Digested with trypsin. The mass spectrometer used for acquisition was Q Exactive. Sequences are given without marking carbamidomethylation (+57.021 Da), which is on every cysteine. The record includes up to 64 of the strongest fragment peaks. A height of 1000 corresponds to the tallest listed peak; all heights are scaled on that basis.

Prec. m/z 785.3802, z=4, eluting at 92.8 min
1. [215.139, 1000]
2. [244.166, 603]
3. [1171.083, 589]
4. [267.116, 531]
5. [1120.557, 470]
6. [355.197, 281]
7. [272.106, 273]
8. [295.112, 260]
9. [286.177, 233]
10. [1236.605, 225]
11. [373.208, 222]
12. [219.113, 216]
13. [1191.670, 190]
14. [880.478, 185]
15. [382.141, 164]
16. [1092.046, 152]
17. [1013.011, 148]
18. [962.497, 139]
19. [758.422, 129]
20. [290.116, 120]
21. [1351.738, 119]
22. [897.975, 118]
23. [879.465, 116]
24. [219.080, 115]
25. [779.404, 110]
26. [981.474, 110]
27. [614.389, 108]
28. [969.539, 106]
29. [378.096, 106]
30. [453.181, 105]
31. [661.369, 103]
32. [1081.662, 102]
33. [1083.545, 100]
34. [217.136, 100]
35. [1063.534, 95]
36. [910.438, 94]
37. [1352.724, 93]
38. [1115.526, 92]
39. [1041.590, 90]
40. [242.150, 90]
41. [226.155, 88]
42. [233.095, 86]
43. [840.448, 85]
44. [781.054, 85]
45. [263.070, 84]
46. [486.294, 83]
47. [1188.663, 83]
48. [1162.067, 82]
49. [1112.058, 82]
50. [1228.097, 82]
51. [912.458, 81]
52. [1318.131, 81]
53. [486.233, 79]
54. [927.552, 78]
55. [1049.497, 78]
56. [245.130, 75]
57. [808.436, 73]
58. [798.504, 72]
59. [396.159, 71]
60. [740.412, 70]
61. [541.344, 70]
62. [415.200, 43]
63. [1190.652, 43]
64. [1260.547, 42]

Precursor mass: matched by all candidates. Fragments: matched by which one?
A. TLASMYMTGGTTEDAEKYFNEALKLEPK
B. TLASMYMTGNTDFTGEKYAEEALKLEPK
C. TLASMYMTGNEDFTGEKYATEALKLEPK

Choose A, TLASMYMTGGTTEDAEKYFNEALKLEPK.

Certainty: almost certain, 99%
Annotated peaks: b2 = 215.139; SM internal = 219.080; y2-H2O = 226.155; MT internal = 233.095; y2 = 244.166; MY-CO internal = 267.116; ASM-H2O internal = 272.106; b3 = 286.177; ASM internal = 290.116; MY internal = 295.112; b4-H2O = 355.197; b4 = 373.208; SMY internal = 382.141; YMT internal = 396.159; ASMY internal = 453.181; b5-H2O = 486.233; y4 = 486.294; y5 = 614.389; y12 2+ = 740.412; y21 3+ = 781.054; y7 = 798.504; y14 2+ = 840.448; y15 2+ = 897.975; y8 = 927.552; y16 2+ = 962.497; y17 2+ = 1013.011; y9 = 1041.590; y18 2+ = 1063.534; y19-NH3 2+ = 1083.545; y19 2+ = 1092.046; y20-NH3 2+ = 1112.058; y20 2+ = 1120.557; y21-H2O 2+ = 1162.067; y21 2+ = 1171.083; y10 = 1188.663; y22-NH3 2+ = 1228.097; y22 2+ = 1236.605; y23 2+ = 1318.131; y11 = 1351.738